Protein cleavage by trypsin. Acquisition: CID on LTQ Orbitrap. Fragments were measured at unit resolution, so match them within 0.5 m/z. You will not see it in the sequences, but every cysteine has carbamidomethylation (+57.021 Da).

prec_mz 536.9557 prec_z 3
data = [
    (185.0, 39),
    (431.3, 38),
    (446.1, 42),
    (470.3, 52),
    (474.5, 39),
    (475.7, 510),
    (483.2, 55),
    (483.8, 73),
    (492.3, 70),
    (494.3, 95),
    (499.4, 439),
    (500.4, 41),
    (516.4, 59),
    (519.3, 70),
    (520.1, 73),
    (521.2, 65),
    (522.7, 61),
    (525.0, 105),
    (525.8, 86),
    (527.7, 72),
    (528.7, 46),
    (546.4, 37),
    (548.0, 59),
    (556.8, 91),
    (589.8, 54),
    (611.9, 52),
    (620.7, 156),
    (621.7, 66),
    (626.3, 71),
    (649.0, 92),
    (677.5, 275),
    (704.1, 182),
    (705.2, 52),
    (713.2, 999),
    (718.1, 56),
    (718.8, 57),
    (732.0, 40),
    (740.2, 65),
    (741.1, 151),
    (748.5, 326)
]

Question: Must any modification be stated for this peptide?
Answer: Modifications to report: none.

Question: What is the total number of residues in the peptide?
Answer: 14 residues in total.

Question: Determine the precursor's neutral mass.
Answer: With 1.00728 as the proton mass, (m/z − 1.00728) × 3 = 1607.845 Da.

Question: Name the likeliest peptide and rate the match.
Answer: LAALKEQHGDDRQK
Confidence in the match: 0.99

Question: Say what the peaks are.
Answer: y12++ = 713.2, y12+++ = 475.7, y13+++ = 499.4, y13++ = 748.5, y11++ = 677.5, y12-H2O++ = 704.1, y10++ = 620.7, y9++ = 556.8, b6+ = 626.3, y8++ = 492.3, b11++ = 589.8, b13++ = 732.0, y3+ = 431.3, y4+ = 546.4

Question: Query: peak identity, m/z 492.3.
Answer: m/z 492.3 is due to y8++, that is, the last 8 residues (QHGDDRQK), charge 2+.

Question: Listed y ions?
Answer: y3, y4, y8, y9, y10, y11, y12 and y13.

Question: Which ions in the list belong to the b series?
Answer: b6, b11 and b13.